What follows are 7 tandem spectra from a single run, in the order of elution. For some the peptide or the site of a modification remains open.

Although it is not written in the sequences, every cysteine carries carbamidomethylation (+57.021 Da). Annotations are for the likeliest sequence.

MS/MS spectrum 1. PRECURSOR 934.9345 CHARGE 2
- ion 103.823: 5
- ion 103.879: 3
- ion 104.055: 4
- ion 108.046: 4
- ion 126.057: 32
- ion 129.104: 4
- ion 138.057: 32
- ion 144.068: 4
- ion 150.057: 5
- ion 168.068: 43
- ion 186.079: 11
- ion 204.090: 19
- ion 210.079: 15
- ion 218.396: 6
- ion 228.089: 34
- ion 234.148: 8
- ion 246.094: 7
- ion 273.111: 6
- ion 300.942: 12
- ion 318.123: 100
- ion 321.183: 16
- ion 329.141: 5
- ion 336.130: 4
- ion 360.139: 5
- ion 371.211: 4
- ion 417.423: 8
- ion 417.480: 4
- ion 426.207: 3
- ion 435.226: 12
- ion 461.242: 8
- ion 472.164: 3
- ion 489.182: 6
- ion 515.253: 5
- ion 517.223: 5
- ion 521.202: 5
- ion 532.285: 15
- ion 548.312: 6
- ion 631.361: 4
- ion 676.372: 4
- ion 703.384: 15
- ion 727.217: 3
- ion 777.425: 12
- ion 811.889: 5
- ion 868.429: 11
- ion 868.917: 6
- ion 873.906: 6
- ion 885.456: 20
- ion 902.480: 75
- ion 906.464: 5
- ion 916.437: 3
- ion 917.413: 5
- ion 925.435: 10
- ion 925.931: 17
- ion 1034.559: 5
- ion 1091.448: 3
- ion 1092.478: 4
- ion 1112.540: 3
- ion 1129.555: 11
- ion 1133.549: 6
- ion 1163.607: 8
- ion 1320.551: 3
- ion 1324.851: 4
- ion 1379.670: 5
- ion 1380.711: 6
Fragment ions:
* 234.15 = y2 +SK
* 321.18 = y3 +S
* 435.23 = y4 +N
* 548.31 = y5 +L
* 676.37 = y6 +Q
* 777.43 = y7 +T
* 906.46 = y8 +E
* 1034.56 = y9 +K
* 1163.61 = y10 +E
* 1379.67 = y12 +SE
* 811.89 = y14^2 +NE
* 868.92 = y15^2 +N
* 246.09 = b2 +MN
* 360.14 = b3 +N
* 489.18 = b4 +E
* 1091.45 = b9
* 1320.55 = b11 +TQ
* 129.10 = y1-H2O
* 925.44 = p-H2O^2
* 104.06 = imm. M
* 925.93 = p-H2O^2 iso1
Leading candidate: MNNESEEKETQLNSSK via the M+1 peak
Confidence: firm
Lower-ranked matches: none
Modified residues: none; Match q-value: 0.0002

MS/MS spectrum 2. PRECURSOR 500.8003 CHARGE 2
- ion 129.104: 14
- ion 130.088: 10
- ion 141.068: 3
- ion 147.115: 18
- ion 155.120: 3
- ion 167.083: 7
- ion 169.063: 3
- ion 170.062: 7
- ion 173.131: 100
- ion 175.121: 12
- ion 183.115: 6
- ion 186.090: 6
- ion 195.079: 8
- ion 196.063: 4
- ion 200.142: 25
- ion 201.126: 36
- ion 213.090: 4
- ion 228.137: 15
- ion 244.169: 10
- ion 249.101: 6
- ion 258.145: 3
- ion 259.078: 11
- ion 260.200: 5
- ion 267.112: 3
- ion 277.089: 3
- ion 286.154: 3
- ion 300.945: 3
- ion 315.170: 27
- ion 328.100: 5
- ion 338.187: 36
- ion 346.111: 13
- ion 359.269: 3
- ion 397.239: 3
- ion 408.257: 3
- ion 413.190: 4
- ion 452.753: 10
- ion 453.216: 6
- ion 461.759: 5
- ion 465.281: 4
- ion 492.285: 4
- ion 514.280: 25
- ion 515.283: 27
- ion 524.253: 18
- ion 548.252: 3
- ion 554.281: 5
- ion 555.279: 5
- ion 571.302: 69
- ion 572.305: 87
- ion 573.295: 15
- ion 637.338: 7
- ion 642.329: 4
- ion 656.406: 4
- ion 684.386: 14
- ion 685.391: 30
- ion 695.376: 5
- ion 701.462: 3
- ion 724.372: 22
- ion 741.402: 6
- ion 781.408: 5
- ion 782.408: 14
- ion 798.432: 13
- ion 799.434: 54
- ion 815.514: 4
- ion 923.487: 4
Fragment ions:
* 147.12 = y1 +K
* 260.20 = y2 +I
* 359.27 = y3 +V
* 701.46 = y6 +KVD
* 815.51 = y7 +N
* 408.26 = y7^2
* 465.28 = y8^2 +N
* 186.09 = b2 +AN
* 642.33 = b6
* 741.40 = b7 +V
* 129.10 = y1-H2O
* 130.09 = y1-NH3
* 169.06 = b2-NH3
* 724.37 = b7-NH3
* 492.29 = p-NH3^2
Leading candidate: ANNKVDVIK
Confidence: fair
Lower-ranked matches: none

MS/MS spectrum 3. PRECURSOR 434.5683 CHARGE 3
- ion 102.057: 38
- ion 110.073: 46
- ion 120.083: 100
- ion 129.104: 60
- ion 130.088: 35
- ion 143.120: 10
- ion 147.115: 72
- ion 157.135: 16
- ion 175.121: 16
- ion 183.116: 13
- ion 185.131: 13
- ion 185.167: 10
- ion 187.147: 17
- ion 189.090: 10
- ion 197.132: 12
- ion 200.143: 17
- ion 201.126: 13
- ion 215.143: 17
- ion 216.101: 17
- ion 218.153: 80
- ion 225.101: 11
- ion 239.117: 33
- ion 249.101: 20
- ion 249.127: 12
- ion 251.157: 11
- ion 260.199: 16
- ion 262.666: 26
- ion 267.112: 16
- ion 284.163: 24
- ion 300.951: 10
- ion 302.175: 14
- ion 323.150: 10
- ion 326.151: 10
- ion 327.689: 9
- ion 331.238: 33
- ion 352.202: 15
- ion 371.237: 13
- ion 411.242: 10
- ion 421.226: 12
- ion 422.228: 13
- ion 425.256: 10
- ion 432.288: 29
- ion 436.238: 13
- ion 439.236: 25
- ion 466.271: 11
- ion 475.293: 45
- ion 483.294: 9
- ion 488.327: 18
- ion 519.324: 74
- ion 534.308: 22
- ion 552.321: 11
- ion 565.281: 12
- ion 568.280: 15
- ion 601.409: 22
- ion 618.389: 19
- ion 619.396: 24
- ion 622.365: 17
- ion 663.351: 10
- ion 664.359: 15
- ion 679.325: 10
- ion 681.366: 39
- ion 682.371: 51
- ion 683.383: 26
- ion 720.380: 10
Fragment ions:
* 147.12 = y1 +K
* 260.20 = y2 +I
* 475.29 = y4 +SQ
* 622.37 = y5 +F
* 323.15 = b4
* 436.24 = b5 +L
* 565.28 = b6 +E
* 679.33 = b7 +N
* 129.10 = y1-H2O
* 130.09 = y1-NH3
* 371.24 = y3-NH3
* 102.06 = imm. E
* 110.07 = imm. H
* 120.08 = imm. F
Leading candidate: GGAHLENFSQIK via the M+1 peak
Confidence: firm
Lower-ranked matches: none
Modified residues: none; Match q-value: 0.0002

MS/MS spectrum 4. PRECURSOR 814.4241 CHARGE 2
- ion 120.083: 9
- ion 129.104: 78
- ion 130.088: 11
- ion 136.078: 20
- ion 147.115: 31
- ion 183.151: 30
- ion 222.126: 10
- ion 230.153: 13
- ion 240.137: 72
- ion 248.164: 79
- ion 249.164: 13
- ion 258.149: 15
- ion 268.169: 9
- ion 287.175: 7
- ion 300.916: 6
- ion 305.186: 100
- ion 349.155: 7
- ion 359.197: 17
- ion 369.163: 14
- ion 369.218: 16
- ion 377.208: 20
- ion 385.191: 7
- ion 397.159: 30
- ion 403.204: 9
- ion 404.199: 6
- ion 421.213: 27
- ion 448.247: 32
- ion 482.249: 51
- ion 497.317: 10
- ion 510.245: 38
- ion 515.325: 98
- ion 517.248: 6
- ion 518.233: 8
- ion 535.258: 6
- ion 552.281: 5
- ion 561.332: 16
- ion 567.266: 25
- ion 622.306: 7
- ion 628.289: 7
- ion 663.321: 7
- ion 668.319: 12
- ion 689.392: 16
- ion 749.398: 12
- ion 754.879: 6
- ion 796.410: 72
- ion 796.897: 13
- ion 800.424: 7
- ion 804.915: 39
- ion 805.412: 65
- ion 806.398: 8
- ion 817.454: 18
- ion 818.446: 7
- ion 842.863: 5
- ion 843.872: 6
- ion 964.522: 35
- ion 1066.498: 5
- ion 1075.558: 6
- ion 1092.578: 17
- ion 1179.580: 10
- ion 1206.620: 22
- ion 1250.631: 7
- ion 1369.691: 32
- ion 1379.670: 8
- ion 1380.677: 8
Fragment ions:
* 147.12 = y1 +K
* 248.16 = y2 +T
* 377.21 = y3 +E
* 448.25 = y4 +A
* 561.33 = y5 +L
* 689.39 = y6 +Q
* 817.45 = y7 +Q
* 964.52 = y8 +F
* 1092.58 = y9 +Q
* 1206.62 = y10 +N
* 1369.69 = y11 +Y
* 749.40 = y12^2 +K
* 258.15 = b2 +EK
* 421.21 = b3 +Y
* 535.26 = b4 +N
* 663.32 = b5 +Q
* 1250.63 = b10
* 1379.67 = b11 +E
* 129.10 = y1-H2O
* 130.09 = y1-NH3
* 359.20 = y3-H2O
* 800.42 = y7-NH3
* 1075.56 = y9-NH3
* 240.14 = b2-H2O
* 403.20 = b3-H2O
* 517.25 = b4-H2O
* 518.23 = b4-NH3
* 230.15 = a2
* 804.92 = p-H2O^2
* 805.41 = p-NH3^2
* 404.20 = internal QFQ
* 120.08 = imm. F
* 136.08 = imm. Y
* 1380.68 = b11 iso1
Leading candidate: EKYNQFQQLAETK via the M+1 peak
Confidence: firm
Lower-ranked matches: none
Modified residues: none; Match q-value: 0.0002

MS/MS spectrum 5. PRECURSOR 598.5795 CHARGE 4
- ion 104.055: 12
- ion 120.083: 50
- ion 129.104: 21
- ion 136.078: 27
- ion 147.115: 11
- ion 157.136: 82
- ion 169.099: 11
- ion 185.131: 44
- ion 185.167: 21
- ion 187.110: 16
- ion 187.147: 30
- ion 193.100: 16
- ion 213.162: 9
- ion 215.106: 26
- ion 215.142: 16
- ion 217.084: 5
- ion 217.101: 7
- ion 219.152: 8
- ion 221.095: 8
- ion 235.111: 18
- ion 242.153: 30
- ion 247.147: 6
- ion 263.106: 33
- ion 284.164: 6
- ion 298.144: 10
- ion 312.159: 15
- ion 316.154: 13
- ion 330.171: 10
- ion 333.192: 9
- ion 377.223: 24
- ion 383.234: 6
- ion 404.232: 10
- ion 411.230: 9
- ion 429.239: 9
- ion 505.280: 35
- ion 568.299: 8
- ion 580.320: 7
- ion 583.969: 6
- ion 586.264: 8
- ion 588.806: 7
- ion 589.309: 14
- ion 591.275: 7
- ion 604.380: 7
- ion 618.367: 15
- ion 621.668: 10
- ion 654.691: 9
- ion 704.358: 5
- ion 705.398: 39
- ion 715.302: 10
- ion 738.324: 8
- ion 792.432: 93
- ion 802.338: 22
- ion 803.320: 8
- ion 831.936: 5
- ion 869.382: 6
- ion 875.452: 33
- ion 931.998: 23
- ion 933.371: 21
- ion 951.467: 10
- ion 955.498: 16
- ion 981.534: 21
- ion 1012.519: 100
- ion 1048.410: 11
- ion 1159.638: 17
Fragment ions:
* 147.12 = y1 +K
* 604.38 = y5
* 1159.64 = y10
* 580.32 = y10^2
* 831.94 = y14^2
* 875.45 = y15^2 +S
* 583.97 = y15^3
* 932.00 = y16^2 +I
* 621.67 = y16^3
* 981.53 = y17^2 +V
* 654.69 = y17^3
* 215.11 = b2 +VD
* 316.15 = b3 +T
* 429.24 = b4 +I
* 129.10 = y1-H2O
* 298.14 = b3-H2O
* 411.23 = b4-H2O
* 187.11 = a2
Leading candidate: VDTIVISTQHHPDTEISELKK via the M+1 peak
Confidence: good
Lower-ranked matches: none
Modified residues: none; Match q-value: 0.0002

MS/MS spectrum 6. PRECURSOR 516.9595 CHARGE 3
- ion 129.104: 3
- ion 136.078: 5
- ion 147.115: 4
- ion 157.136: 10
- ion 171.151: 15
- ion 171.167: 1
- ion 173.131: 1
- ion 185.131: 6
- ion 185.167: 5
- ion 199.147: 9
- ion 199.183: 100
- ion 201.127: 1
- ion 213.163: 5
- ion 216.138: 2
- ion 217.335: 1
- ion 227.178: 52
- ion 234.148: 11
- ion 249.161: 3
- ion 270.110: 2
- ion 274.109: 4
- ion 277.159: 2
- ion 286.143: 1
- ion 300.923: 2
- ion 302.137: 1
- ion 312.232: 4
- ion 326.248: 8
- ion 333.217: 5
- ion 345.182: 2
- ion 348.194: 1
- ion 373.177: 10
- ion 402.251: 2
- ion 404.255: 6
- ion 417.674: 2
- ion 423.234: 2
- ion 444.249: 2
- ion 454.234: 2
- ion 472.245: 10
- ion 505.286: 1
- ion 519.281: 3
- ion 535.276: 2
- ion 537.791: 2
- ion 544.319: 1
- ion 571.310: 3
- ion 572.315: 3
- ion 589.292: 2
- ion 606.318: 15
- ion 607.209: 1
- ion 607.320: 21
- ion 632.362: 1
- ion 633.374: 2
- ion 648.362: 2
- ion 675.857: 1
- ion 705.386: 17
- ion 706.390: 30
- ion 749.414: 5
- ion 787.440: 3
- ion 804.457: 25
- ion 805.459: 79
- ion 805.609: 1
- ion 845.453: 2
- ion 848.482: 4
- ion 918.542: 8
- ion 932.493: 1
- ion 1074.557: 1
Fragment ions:
* 147.12 = y1 +K
* 505.29 = y4 +PNF
* 633.37 = y5 +K
* 845.45 = y7 +PD
* 423.23 = y7^2
* 932.49 = y8 +S
* 1074.56 = y10 +AA
* 537.79 = y10^2
* 675.86 = y12^2 +YL
* 199.15 = b2 +VV
* 571.31 = b11^2
* 129.10 = y1-H2O
* 277.16 = y2-NH3
* 171.15 = a2
* 136.08 = imm. Y
Leading candidate: VVYLAASPDKPNFK
Confidence: fair
Lower-ranked matches: none

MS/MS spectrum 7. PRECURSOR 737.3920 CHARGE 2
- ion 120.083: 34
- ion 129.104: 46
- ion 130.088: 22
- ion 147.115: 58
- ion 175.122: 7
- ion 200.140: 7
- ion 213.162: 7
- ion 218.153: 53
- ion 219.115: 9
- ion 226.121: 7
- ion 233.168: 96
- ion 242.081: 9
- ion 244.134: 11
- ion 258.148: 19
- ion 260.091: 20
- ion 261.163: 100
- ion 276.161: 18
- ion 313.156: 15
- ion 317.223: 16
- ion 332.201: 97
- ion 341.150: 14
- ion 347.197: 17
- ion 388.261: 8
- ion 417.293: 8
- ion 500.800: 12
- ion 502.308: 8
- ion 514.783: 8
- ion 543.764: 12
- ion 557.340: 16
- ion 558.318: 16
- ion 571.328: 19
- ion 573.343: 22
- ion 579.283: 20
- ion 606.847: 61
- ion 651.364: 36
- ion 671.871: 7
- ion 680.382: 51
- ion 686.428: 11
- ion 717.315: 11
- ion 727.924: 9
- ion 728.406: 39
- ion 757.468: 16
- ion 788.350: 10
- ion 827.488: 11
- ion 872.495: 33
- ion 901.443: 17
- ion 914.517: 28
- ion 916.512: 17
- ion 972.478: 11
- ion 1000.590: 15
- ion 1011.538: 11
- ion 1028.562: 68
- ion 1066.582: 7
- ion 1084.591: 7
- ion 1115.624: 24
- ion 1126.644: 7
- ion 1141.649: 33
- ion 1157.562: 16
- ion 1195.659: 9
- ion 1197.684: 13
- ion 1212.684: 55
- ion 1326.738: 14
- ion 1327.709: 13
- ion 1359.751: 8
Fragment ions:
* 147.12 = y1 +K
* 218.15 = y2 +A
* 317.22 = y3 +V
* 388.26 = y4 +A
* 502.31 = y5 +N
* 573.34 = y6 +A
* 686.43 = y7 +I
* 757.47 = y8 +A
* 872.50 = y9 +D
* 1000.59 = y10 +K
* 500.80 = y10^2
* 1115.62 = y11 +D
* 558.32 = y11^2
* 651.36 = y13^2 +SV
* 260.09 = b3 +GDS
* 717.32 = b7
* 788.35 = b8 +A
* 901.44 = b9 +I
* 972.48 = b10 +A
* 543.76 = b11^2 +N
* 1157.56 = b12 +A
* 579.28 = b12^2
* 129.10 = y1-H2O
* 130.09 = y1-NH3
* 200.14 = y2-H2O
* 242.08 = b3-H2O
* 341.15 = b4-H2O
Leading candidate: GDSVDKDAIANAVAK
Confidence: firm
Lower-ranked matches: none
Modified residues: none; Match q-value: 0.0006; Peptide ends: one end was not made by the enzyme

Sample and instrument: Experimental condition: material: bacterial cells; medium: meat simulation medium; time: exponential growth phase. Digest: trypsin. How were the spectra acquired? On Q Exactive HF-X, using HCD.